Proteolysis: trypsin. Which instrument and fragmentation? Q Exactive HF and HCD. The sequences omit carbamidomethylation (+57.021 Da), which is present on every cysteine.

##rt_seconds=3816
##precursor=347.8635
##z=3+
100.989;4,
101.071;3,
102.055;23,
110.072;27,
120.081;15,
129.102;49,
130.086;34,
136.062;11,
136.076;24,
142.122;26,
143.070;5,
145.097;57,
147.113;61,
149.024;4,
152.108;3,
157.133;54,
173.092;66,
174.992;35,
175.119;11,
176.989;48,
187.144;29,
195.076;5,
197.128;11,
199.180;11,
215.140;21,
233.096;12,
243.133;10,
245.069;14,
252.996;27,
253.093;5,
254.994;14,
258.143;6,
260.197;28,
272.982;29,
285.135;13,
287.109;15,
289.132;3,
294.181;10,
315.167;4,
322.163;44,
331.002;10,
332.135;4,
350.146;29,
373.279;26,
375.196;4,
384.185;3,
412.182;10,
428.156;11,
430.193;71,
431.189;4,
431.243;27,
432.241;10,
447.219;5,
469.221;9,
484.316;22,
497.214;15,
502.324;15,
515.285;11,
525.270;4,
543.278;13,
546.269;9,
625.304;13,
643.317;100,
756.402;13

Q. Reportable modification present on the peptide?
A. No modification to report.

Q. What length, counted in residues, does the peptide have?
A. Number of residues: 9.

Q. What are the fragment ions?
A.
y1 +K 147.113
y2 +F 294.181
y3 +H 431.243
y4 +D 546.269
y5 +P 643.317
y5²⁺ 322.163
y6 +I 756.402
b2 +IT 215.140
y1-H2O 129.102
y1-NH3 130.086
y5-H2O 625.304
b2-H2O 197.128
a2 187.144
int(PDH) 350.146
int(PDHF) 497.214
H immonium 110.072
F immonium 120.081

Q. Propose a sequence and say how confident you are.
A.
  ITAIPDHFK 99%